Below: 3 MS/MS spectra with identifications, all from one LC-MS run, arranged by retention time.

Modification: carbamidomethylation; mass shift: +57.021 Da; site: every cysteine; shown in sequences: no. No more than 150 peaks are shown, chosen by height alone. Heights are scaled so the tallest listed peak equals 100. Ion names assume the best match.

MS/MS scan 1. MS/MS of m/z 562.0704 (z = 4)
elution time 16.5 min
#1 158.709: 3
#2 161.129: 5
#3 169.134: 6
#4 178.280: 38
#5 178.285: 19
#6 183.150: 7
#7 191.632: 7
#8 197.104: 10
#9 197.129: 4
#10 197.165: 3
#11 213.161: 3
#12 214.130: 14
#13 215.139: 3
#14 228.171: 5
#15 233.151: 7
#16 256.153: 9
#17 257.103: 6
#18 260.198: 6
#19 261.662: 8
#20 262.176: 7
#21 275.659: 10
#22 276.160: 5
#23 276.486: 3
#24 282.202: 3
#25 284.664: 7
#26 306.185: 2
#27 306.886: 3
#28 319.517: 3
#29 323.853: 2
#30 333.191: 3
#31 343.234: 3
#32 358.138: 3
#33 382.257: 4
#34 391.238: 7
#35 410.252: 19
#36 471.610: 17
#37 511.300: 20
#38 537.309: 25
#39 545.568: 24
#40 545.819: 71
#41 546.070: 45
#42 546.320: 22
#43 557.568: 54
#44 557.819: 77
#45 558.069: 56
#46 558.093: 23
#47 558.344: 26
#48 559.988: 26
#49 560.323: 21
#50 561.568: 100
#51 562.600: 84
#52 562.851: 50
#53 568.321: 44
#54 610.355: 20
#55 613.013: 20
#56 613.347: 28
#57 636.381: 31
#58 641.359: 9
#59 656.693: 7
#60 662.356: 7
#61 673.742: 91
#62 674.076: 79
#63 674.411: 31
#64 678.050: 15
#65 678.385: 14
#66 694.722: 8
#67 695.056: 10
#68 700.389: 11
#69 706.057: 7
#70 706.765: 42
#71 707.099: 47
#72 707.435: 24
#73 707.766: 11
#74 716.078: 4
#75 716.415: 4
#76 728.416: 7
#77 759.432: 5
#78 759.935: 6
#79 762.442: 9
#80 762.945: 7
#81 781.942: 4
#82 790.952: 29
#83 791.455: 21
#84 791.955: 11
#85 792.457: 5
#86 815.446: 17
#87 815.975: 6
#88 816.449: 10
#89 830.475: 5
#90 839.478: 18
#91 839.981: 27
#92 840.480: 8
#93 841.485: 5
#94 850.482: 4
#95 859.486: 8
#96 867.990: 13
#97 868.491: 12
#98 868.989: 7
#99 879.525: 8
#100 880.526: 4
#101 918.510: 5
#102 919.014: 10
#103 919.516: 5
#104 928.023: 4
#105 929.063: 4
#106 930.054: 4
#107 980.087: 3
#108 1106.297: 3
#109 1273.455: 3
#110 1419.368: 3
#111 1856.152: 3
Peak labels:
ion	m/z
parent-NH3++++	557.82
parent-NH3++++ isotope	558.07
parent-H2O++++	557.57
y_5	568.32
b_15++ isotope	839.98
b_15+++	559.99
b_15+++ isotope	560.32
y_4	511.30
b_15++	839.48
b_16++	867.99
b_16++ isotope	868.49
b_19+++	700.39
y_4++	256.15
b_15++ 2nd isotope	840.48
b_16-NH3++	859.49
y_5++	284.66
b_16++ 2nd isotope	868.99
y_2	260.20
y_15++	830.48
b_2-H2O	197.13
b_2	215.14
Best candidate: TINEKISIITHEIGKGHNIK
Assignment confidence: 0.90
Residues whose order the peaks leave open: T1-I2, N3-K5, I6-K15, H17-N18

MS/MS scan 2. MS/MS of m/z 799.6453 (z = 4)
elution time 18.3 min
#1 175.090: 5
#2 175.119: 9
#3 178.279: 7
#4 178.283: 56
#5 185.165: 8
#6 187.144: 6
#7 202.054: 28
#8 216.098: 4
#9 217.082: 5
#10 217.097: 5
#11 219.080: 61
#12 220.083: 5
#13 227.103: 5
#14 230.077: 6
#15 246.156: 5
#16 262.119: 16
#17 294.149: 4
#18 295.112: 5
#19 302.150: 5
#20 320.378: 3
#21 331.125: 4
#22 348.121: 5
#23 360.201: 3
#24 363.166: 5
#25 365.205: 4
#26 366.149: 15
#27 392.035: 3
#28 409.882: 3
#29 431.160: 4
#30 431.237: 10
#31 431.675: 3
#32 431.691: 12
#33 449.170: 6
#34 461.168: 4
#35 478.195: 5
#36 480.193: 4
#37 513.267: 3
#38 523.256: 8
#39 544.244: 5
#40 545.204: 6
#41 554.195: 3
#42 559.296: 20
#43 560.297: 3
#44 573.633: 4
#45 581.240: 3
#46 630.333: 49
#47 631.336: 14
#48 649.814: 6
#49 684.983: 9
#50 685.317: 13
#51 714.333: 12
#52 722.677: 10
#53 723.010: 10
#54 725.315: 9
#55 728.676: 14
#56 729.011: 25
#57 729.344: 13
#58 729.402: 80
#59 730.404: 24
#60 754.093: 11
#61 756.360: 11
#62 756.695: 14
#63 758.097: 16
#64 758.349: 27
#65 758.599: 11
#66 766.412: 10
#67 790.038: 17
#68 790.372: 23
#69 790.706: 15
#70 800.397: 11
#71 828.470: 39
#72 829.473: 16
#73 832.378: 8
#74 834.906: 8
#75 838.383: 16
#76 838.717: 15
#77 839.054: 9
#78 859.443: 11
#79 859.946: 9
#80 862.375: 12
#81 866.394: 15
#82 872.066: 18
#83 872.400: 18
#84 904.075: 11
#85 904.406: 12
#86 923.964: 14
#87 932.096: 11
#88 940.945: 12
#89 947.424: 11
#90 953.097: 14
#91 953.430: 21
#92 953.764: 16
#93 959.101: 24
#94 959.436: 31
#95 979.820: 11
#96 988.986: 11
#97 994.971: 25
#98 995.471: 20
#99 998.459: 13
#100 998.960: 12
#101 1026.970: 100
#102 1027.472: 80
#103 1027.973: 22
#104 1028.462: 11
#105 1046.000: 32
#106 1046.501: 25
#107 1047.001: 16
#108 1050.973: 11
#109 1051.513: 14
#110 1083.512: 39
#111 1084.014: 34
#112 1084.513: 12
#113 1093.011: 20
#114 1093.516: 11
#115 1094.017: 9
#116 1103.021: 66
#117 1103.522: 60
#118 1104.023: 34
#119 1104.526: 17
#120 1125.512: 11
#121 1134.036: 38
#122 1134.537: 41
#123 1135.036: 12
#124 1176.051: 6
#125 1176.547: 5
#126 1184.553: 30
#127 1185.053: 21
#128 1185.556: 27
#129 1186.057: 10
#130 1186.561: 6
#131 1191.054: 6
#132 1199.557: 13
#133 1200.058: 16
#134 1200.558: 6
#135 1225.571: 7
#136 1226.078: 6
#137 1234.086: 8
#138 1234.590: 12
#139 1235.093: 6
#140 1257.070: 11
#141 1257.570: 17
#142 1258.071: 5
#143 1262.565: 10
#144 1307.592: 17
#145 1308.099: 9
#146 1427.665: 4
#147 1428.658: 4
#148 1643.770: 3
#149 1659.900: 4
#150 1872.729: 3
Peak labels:
ion	m/z
y_7	729.40
b_20++	1103.02
b_20++ isotope	1103.52
y_6	630.33
y_8	828.47
b_20++ 2nd isotope	1104.02
b_19++	1046.00
b_21++	1184.55
b_21++ 2nd isotope	1185.56
b_19++ isotope	1046.50
y_7 isotope	730.40
b_21+++ isotope	790.37
b_21++ isotope	1185.05
y_5	559.30
b_20++ 3rd isotope	1104.53
b_21+++	790.04
y_8 isotope	829.47
b_19++ 2nd isotope	1047.00
b_21+++ 2nd isotope	790.71
y_6 isotope	631.34
b_17++	923.96
b_22++ isotope	1234.59
b_16++	859.44
y_4	431.24
b_14++	766.41
b_21++ 3rd isotope	1186.06
b_16++ isotope	859.95
y_1	175.12
b_22++	1234.09
b_22-NH3++	1225.57
b_22-NH3++ isotope	1226.08
b_22++ 2nd isotope	1235.09
b_2	227.10
y_2	246.16
y_7++	365.21
y_3	360.20
b_5	513.27
y_5 isotope	560.30
Best candidate: PETGKVTGRIDYLTADEEDNYVVAQANAR
Assignment confidence: 0.99
Residues whose order the peaks leave open: P1-E2, T3-K5, V6-T14, A15-D16, E18-D19

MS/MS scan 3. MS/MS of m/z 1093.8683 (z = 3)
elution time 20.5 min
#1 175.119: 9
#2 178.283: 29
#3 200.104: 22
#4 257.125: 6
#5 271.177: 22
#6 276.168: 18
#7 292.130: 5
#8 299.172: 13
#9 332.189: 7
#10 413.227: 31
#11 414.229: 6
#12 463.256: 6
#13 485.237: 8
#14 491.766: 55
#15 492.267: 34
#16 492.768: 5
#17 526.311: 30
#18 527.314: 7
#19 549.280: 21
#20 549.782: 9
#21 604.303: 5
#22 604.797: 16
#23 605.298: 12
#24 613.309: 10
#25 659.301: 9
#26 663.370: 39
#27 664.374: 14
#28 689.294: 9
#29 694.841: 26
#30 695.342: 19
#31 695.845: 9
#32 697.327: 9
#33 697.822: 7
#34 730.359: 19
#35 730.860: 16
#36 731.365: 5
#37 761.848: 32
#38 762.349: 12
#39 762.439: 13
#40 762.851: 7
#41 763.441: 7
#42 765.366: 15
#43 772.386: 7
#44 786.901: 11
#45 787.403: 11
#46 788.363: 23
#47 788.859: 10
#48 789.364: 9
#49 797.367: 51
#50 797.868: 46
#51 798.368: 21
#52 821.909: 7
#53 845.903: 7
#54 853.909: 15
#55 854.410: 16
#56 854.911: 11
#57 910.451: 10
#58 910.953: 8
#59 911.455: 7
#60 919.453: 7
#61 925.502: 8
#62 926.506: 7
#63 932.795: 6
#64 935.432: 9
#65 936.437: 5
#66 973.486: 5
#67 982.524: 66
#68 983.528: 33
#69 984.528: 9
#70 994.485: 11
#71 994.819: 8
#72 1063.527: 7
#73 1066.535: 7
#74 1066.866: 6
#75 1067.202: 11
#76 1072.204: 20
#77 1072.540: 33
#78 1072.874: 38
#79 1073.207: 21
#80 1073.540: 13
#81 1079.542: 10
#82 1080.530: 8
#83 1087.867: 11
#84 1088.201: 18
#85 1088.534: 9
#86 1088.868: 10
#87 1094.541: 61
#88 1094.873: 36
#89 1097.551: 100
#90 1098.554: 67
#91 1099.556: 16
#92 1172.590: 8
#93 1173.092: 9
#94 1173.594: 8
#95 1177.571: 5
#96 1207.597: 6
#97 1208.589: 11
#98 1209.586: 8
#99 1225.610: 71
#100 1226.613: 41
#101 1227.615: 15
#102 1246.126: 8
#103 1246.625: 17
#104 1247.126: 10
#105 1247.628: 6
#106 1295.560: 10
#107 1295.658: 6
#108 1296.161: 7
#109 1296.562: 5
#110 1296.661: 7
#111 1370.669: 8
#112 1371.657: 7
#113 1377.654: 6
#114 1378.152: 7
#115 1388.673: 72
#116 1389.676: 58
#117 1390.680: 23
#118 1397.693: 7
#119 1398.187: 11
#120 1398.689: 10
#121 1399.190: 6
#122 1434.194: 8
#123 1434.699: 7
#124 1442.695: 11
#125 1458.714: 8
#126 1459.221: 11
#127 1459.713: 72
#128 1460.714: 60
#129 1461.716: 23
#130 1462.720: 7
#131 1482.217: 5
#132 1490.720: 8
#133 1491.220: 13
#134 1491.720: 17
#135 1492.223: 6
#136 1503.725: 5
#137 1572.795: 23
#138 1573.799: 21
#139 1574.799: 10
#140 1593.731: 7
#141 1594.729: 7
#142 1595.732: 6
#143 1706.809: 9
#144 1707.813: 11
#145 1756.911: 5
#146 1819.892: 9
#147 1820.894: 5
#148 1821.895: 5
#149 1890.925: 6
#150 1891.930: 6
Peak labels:
ion	m/z
y_24-H2O++	1388.67
y_8	982.52
y_8++	491.77
y_5	663.37
parent-CH4SO+++ isotope	1072.87
y_8++ isotope	492.27
parent-CH4SO+++	1072.54
y_8 isotope	983.53
y_3	413.23
y_4	526.31
parent-CH4SO+++ 2nd isotope	1073.21
y_2	276.17
parent-H2O+++ isotope	1088.20
y_21++ isotope	1246.63
y_26++ 2nd isotope	1491.72
y_5 isotope	664.37
y_26++ isotope	1491.22
y_6	762.44
parent-CH4SO+++ 3rd isotope	1073.54
parent-H2O+++	1087.87
y_26-CH4SO++ isotope	1459.22
y_24++ isotope	1398.19
parent-H2O+++ 3rd isotope	1088.87
y_9-NH3	1079.54
y_21++ 2nd isotope	1247.13
y_24++ 2nd isotope	1398.69
y_1	175.12
y_8 2nd isotope	984.53
parent-H2O+++ 2nd isotope	1088.53
y_20++ isotope	1173.09
b_26++	1434.19
y_7	925.50
y_26++	1490.72
y_26-CH4SO++	1458.71
y_11-NH3	1370.67
y_20++	1172.59
y_21++	1246.13
y_20++ 2nd isotope	1173.59
b_25++ isotope	1378.15
b_26++ isotope	1434.70
y_5++	332.19
y_6 isotope	763.44
y_22++ isotope	1296.16
y_4 isotope	527.31
y_7 isotope	926.51
y_24++	1397.69
y_22++ 2nd isotope	1296.66
y_24++ 3rd isotope	1399.19
y_21++ 3rd isotope	1247.63
y_10-NH3	1207.60
y_26++ 3rd isotope	1492.22
y_7++	463.26
y_3 isotope	414.23
y_22++	1295.66
b_25++	1377.65
y_10-NH3++	604.30
y_26-NH3++	1482.22
y_8++ 2nd isotope	492.77
Best candidate: DAIGEGM[Oxidation]VFKDTDEALLAYQNGYVHLHTR
Assignment confidence: 0.99
Residues whose order the peaks leave open: D1-I3, G4-E5, G6-M7, K10-N21

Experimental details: Crosslinking mass spectrometry was used to probe how binding of the delta subunit and HelD reshapes Bacillus subtilis RNA polymerase. RNAP purified from a helD/rpoE deletion strain was assembled alone, with delta, with HelD, or with both. Each complex was crosslinked with sulfo-SDA and analysed unfractionated and as size-exclusion fractions enriched for crosslinked peptides. Recorded for this sample: organism: Bacillus subtilis; material: purified RNA polymerase complex; genotype: RNAP from helD and rpoE (delta) deletion strain; treatment: delta and HelD added; extract: SEC-enriched crosslinked peptides; fraction: SEC fraction 5. The peptides come from proteins digested with trypsin. Run on Orbitrap Fusion Lumos.